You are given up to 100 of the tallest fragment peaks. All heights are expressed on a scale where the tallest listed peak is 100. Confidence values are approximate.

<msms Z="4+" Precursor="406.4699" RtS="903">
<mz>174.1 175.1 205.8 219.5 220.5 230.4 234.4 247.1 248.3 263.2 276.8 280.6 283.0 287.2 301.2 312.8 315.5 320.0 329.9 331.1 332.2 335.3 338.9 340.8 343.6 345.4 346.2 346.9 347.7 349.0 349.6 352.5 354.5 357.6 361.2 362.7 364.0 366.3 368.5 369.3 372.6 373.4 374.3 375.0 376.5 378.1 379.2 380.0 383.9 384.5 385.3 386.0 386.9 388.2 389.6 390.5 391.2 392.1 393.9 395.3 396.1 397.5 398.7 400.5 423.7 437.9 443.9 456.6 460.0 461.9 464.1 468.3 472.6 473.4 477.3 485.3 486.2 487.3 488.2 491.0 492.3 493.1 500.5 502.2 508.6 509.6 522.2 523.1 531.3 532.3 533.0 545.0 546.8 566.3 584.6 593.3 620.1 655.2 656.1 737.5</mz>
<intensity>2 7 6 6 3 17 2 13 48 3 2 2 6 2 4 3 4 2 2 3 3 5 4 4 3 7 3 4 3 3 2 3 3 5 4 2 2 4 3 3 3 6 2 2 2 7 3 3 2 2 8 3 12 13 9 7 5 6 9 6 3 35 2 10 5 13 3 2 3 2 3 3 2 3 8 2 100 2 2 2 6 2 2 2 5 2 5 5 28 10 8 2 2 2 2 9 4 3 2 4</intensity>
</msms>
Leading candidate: (+229.16)-AHGELHEQFK(+42.01)R (0.99)
Modifications: a TMT 6/10/11-plex tag on the N-terminus and acetylation on K10 | Molecular formula: C69[13C]4H112N21[15N]O20 | Theoretical neutral mass: 1621.8528 Da | Precursor error: -1.4 ppm | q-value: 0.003 | Protein: Dedicator of cytokinesis protein 7 (DOCK7, Q96N67) | Location: 1953-1963 | Observed mass: 1621.850 Da
Assigned peaks:
m/z 175.1: y1
m/z 492.3: y3
m/z 247.1: y3++
m/z 593.3: y9++
m/z 301.2: b1
m/z 248.3: b3++
m/z 737.5: b5
m/z 437.9: b6++
m/z 493.1: y3 iso1

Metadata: The material is from Homo sapiens. Sample conditions: material: cells; health: high grade serous ovarian cancer; extract: acetyl-lysine peptide enrichment (acetylome); multiplexed conditions: cell line pairs (platinum-sensitive and resistant), carboplatin 8 h, 24 h or vehicle, plus bridge channel. For digestion, trypsin was used. The mass spectrometer used was Orbitrap Fusion, with CID as the fragmentation method. Fragment m/z values are accurate only to about 0.5.